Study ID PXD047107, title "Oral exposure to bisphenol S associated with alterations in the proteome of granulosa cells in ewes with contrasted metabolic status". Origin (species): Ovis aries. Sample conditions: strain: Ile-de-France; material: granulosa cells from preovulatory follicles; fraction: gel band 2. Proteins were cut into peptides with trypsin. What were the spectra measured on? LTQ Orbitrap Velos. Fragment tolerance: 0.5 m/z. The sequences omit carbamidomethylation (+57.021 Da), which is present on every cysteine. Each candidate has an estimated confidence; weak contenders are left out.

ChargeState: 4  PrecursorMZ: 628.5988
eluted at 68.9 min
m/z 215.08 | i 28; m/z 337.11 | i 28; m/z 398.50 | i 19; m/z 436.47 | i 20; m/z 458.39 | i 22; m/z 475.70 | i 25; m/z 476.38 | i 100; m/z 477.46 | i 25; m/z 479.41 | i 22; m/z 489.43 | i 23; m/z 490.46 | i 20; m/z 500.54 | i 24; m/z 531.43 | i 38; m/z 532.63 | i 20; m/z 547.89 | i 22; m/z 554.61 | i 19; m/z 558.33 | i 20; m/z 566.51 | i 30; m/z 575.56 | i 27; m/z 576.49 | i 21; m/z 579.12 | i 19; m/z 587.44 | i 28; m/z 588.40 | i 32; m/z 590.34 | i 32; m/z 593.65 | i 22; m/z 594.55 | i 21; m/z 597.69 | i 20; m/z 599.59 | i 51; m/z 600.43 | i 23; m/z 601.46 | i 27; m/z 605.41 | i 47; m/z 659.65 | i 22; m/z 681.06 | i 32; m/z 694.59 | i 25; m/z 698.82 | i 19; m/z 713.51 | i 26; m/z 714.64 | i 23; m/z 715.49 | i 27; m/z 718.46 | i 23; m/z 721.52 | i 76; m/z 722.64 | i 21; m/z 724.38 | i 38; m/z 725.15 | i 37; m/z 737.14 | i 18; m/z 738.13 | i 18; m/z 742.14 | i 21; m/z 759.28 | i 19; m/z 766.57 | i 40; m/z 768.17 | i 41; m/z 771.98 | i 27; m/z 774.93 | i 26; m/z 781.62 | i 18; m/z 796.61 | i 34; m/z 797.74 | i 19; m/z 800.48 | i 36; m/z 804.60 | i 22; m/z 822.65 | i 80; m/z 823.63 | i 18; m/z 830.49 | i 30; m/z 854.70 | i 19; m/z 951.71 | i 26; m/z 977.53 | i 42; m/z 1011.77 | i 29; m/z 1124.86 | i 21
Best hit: ITKFENAFLSHVISQHQTLLGK
Assignment confidence: 0.50
Could also be: ITKFENAFLSHVISQHQALLSK, probability 0.45
Different peptides fit this precursor.
Observed mass: 2510.366 Da
Matched peaks, taking the likeliest candidate:
215.08  b2
476.38  b8^2
531.43  y5
601.46  b5-H2O
659.65  y6
681.06  y12^2
694.59  b12^2
715.49  b6-H2O or y13-H2O^2
724.38  y13^2
742.14  b13-H2O^2
766.57  y20^3
796.61  y7
797.74  y7 13C
800.48  y21^3
804.60  b7
854.70  y15^2
951.71  b8
1011.77  y9 or y18^2
1124.86  y10